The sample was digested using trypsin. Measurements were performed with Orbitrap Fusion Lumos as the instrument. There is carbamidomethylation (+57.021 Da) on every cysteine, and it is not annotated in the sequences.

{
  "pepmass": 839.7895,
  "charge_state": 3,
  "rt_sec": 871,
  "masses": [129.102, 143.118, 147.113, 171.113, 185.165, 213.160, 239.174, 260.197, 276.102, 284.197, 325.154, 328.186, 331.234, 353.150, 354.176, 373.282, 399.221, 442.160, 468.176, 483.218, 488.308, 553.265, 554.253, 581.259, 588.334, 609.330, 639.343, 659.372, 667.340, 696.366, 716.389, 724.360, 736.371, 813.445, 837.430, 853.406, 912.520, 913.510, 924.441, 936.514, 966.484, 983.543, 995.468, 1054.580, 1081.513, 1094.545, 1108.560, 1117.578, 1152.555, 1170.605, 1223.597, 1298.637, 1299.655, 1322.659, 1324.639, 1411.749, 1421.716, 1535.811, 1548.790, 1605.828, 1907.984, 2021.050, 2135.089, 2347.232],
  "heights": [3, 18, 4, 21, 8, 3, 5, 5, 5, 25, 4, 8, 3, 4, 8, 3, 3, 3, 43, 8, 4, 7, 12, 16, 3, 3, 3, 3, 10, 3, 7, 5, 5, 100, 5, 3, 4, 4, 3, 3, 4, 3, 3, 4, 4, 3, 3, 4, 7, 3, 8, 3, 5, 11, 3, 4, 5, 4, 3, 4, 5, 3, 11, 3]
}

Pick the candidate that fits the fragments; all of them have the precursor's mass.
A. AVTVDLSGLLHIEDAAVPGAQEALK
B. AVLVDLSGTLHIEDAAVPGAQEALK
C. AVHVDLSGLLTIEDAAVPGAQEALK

The answer is AVLVDLSGTLHIEDAAVPGAQEALK, option B.

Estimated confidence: high, 99%
Ion assignments:
129.102	y1-H2O
143.118	a2
147.113	y1
171.113	b2
185.165	int(VL-CO)
213.160	int(VL)
260.197	y2
284.197	b3
328.186	int(LVD)
331.234	y3
354.176	int(PGAQ)
483.218	int(PGAQE)
554.253	int(PGAQEA)
588.334	y5
659.372	y6
716.389	y7
813.445	y8
912.520	y9
983.543	y10
1054.580	y11
1108.560	y22-H2O++
1117.578	y22++
1298.637	y13
1411.749	y14
1548.790	y15
1605.828	b16
2135.089	y21
2347.232	y23